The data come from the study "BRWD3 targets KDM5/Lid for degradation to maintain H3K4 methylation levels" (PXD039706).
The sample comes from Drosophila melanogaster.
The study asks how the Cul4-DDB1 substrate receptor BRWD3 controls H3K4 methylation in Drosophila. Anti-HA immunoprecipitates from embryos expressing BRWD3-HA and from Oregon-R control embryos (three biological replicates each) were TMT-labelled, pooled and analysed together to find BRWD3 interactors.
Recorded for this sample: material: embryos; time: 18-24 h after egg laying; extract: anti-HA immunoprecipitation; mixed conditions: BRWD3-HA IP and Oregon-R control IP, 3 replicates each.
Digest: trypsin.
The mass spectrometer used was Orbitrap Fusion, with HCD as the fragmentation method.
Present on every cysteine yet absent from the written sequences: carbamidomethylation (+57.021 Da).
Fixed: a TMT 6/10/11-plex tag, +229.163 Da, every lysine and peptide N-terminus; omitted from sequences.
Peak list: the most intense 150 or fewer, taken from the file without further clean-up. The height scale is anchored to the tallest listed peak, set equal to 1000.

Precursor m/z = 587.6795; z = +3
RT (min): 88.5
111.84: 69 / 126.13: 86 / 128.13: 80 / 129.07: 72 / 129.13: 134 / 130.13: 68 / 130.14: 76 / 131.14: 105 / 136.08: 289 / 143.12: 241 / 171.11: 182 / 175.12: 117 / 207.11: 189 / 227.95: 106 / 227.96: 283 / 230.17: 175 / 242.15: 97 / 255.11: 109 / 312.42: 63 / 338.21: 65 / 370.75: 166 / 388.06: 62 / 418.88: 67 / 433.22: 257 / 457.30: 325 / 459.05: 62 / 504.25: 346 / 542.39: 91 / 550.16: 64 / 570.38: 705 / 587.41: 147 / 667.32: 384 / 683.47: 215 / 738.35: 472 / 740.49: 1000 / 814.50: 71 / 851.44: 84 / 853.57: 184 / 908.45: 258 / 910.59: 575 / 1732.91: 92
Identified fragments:
y1+ 175.12
y4+ 433.22
y5+ 504.25
y6+ 667.32
y7+ 738.35
y8+ 851.44
y9+ 908.45
b3+ 457.30
b4+ 570.38
b5+ 683.47
b6+ 740.49
b7+ 853.57
b8+ 910.59
a4+ 542.39
int(GA) 129.07
int(LG-CO) 143.12
int(LG) 171.11
int(GAI) 242.15
immonium Y 136.08
tag ion 230.17
reporter ion 126.13
reporter ion 128.13
reporter ion 129.13
reporter ion 130.13
reporter ion 130.14
reporter ion 131.14
Leading candidate: VGAILGLGIAYAGSNR 99%
Mods: only the fixed ones
Calculated monoisotopic mass: 1760.0148 Da
Measured neutral mass: 1760.017 Da